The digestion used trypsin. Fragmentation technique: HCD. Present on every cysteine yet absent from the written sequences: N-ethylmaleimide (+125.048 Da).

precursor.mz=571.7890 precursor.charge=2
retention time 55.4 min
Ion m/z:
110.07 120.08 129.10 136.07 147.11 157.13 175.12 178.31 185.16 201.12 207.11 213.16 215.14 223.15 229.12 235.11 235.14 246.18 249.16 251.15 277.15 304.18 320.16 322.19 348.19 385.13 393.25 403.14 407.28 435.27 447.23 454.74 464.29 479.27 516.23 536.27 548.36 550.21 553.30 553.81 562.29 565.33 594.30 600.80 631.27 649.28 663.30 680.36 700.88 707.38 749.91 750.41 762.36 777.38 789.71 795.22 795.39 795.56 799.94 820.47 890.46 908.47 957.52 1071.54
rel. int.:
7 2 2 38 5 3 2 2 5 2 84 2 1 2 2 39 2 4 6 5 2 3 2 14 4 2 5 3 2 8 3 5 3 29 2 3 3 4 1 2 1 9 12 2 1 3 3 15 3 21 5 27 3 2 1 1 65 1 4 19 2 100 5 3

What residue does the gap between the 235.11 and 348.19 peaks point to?
Subtraction gives 113.08, which matches the residue mass of leucine or isoleucine (L/I) (113.08).

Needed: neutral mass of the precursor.
1141.563 Da, found by subtracting 1.00728 from the m/z and multiplying the difference by 2.

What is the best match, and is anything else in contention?
AYLDN[Deamidated]TAFVK
Assignment confidence: 0.99
Close rivals: n/a

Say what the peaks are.
ion	m/z
F immonium	120.08
y1-18	129.10
Y immonium	136.07
y1	147.11
int(LD-28)	201.12
a2	207.11
int(LD)	229.12
b2	235.11
y2	246.18
int(YL-28)	249.16
int(YL)	277.15
int(TAF)	320.16
b3	348.19
y3	393.25
int(DN[Deamidated]TA)	403.14
y8(2+)	454.74
y4	464.29
y9(2+)	536.27
y5	565.33
y6	680.36
y7-18	777.38
y7	795.39
y8-18	890.46
y8	908.47
y9	1071.54

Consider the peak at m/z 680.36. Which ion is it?
The annotation at m/z 680.36 is y6, which stands for the last 6 residues (NTAFVK), charge 1+.

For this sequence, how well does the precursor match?
The theoretical value, m/z 571.7900, yields a relative error of -1.8 ppm.

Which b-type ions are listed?
b2 and b3.